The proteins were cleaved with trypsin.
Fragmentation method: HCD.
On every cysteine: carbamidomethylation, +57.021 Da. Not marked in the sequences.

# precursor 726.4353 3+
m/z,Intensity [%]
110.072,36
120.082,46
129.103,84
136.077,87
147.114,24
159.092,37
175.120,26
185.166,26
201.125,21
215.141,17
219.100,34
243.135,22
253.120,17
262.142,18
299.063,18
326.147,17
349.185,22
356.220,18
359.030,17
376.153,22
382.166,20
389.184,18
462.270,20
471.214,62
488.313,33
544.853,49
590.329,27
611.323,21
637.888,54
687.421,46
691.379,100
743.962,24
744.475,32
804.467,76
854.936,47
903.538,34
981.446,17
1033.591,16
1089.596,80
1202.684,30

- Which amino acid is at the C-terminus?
  R (arginine).

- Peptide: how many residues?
  Residue count: 19.

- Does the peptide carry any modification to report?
  No modification to report.

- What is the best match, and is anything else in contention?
  KVLKHQQLLGEVLTQLSSR
How sure: 99%

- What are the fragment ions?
  110.07 → Imm-H
175.12 → y1
201.13 → LS internal
215.14 → LT internal
349.19 → y3
462.27 → y4
488.31 → b8²⁺
544.85 → b9²⁺
590.33 → y5
637.89 → b11²⁺
687.42 → b12²⁺
691.38 → y6
743.96 → b13²⁺
804.47 → y7
903.54 → y8
1089.60 → y10
1202.68 → y11

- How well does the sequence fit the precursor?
  With a calculated m/z of 726.4303, the error comes to +6.8 ppm.